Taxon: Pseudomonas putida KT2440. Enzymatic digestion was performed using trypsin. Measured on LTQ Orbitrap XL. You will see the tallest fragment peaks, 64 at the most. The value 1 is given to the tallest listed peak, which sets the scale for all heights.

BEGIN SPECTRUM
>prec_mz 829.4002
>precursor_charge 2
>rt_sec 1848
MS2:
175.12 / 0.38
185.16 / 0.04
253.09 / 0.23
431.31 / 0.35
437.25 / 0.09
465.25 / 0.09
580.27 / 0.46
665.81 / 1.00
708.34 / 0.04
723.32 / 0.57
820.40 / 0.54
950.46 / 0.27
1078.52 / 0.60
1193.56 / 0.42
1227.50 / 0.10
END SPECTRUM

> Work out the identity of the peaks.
[(665.81, "y12++"), (1078.52, "y10"), (723.32, "y13++"), (820.40, "precursor-H2O++"), (580.27, "b5"), (1193.56, "y11"), (175.12, "y1"), (431.31, "y3"), (950.46, "y8"), (253.09, "int DH"), (1227.50, "b12"), (465.25, "b4"), (437.25, "a4"), (708.34, "b7"), (185.16, "a2")]

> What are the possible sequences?
VIDHDGAGSMEDKKR
Estimated probability: 99%
Other candidates: nothing close